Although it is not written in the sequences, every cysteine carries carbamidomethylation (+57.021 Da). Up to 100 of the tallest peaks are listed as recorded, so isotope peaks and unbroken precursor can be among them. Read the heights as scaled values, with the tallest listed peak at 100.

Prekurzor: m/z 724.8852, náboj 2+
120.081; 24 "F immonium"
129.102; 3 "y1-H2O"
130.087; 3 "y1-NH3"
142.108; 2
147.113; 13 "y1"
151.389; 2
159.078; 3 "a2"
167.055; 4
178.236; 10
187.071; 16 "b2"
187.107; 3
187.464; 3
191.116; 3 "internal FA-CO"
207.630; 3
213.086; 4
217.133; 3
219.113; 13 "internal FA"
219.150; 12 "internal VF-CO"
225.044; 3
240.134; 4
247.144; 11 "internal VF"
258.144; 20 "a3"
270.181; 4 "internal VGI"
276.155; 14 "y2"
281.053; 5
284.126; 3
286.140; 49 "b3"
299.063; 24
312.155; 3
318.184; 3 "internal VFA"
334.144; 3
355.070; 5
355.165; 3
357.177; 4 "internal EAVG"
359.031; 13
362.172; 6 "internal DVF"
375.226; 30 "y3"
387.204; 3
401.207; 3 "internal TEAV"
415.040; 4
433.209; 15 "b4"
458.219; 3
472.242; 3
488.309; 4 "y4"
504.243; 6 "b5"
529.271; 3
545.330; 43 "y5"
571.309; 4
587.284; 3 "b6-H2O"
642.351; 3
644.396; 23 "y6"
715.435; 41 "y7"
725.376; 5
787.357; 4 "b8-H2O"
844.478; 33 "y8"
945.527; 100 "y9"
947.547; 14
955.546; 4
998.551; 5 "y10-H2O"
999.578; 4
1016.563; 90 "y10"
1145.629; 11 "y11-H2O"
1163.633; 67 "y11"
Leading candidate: ADVFATEAVGIVEK (0.99)
Mods: none; Molecular formula: C65H105N15O22; Backbone bonds with an ion: 12 of 13; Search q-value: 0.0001; Neutral mass: 1447.756 Da

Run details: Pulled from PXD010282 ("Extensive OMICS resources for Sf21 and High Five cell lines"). The study covers Spodoptera frugiperda and Trichoplusia ni. Sample details: strain: High Five; material: cells; extract: tryptic peptides, high pH reversed-phase prefractionated; method: MaxQuant Andromeda peak list, HCD FTMS. Enzyme: trypsin. Peaks come from MaxQuant's processed lists, in which most multiply charged fragments are given as 1+.